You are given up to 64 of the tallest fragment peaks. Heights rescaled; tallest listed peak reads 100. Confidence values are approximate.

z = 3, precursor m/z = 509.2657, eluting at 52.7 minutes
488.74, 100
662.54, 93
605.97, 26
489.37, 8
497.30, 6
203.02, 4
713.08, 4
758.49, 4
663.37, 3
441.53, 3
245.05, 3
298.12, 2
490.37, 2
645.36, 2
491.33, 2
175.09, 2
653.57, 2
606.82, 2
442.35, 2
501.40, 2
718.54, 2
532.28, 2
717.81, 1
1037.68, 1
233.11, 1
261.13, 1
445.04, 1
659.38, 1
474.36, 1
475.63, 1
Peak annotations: 489.37 is y5 | 245.05 is y5²⁺ | 645.36 is y7 +GV | 605.97 is y11²⁺ | 662.54 is y12²⁺ +I | 713.08 is y13²⁺ +T | 203.02 is b2 +TT | 441.53 is b7²⁺ | 1037.68 is b9 +GV | 298.12 is b3-H2O | 490.37 is y5 M+1
Proposed sequence: TTIFRFDGVPMGGK, 0.99
Modifications: none
Theoretical neutral mass: 1524.7759 Da
Intensity explained: 52%
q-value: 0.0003

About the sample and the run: Sample details: run type: fraction series; organism: Methanosaeta and Candidatus Velamenicoccus archaeovorus (enrichment culture); material: cells; medium: methanogenic medium with limonene as carbon source; fraction: gel slice 10. Proteolytic enzyme: trypsin. Acquired on LTQ Orbitrap Velos with CID. The fragment scans are low resolution (about ±0.5 m/z).